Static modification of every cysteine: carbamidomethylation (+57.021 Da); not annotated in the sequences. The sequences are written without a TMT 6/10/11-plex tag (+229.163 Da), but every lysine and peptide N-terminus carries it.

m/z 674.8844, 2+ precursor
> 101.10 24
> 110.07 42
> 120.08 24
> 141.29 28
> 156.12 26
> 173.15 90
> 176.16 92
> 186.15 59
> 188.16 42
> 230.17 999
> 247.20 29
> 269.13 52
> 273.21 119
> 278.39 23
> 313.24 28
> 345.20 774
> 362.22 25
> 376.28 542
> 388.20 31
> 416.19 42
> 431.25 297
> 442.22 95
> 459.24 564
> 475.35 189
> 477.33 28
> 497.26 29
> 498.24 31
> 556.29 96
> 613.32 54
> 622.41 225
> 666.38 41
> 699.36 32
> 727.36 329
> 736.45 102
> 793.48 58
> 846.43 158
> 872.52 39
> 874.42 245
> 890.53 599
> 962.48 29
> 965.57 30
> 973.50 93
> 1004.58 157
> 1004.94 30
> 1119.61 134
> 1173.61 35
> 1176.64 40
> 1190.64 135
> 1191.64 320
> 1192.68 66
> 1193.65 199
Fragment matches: 376.28 y(1); 475.35 y(2); 622.41 y(3); 736.45 y(4); 793.48 y(5); 890.53 y(6); 1004.58 y(7); 345.20 b(1); 459.24 b(2); 556.29 b(3); 613.32 b(4); 727.36 b(5); 874.42 b(6); 973.50 b(7); 442.22 b(2)-NH3; 431.25 a(2); 699.36 a(5); 846.43 a(6); 666.38 precursor-NH3^2+; 269.13 internal-NPG; 416.19 internal-PGNF; 120.08 Imm-F; 230.17 whole tag
ID: DNPGNFVK
Conf.: confident, 99%
Formula: C55[13C]8H99N13[15N]2O17
Calculated mass: 1347.7552 Da
Share of listed intensity explained: 76%
Cleavages seen: 7 of 7
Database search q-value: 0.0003
Observed mass: 1347.754 Da
Order not shown by the fragments: none

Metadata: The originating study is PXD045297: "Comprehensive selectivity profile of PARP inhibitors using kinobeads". Taxonomy: Homo sapiens. Sample conditions: material: lysate mix of HEK293, K-562, HepG2 cells and placenta; method: kinobeads pull-down, TMT labelled. Proteins were subjected to digestion with trypsin.